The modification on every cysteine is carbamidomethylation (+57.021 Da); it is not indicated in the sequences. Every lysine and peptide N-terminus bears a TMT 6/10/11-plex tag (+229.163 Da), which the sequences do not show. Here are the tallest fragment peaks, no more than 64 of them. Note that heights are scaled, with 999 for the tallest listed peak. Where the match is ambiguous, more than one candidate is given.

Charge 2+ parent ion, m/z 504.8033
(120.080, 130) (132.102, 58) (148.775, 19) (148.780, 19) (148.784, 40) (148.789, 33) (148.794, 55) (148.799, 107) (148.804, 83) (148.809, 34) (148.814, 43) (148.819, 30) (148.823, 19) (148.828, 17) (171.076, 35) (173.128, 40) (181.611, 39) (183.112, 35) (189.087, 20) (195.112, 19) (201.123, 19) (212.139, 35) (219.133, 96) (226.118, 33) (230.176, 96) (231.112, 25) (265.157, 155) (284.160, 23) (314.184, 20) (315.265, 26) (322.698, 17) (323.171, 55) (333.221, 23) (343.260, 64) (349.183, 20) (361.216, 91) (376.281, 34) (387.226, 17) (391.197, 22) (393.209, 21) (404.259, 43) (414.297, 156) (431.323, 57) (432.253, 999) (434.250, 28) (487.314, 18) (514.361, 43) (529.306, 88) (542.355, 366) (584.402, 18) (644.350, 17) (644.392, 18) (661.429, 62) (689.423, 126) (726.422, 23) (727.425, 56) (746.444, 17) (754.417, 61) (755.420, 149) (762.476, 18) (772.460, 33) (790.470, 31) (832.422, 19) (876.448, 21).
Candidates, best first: {"LAQFTSL": 0.98}
Mods: only the fixed ones
Molecular formula: C44[13C]4H78N9[15N]O13
Mass error: +6.5 ppm
Matched intensity: 29%
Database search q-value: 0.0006
Source protein: Formate acetyltransferase 1 (pflB, P09373)
Residues: 198-204
Organism: Escherichia coli
Measured neutral mass: 1007.592 Da
Matched peaks:
ion	m/z
b3+	542.355
b2+	414.297
imm F	120.080
b4+	689.423
y2+	219.133
b1+	343.260
a4+	661.429
y1+	132.102
a3+	514.361
b5-H2O+	772.460
b5+	790.470
a1+	315.265
y2-H2O+	201.123
a5+	762.476

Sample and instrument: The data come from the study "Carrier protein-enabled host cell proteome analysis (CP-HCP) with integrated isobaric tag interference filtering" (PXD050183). The analysed material came from Escherichia coli. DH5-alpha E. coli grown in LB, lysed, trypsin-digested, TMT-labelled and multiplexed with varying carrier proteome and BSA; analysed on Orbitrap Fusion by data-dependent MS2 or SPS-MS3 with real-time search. Conditions of this sample: strain: DH5-alpha; material: cell lysate digest; medium: LB broth. The digest was prepared with trypsin. Acquisition: HCD on Orbitrap Fusion.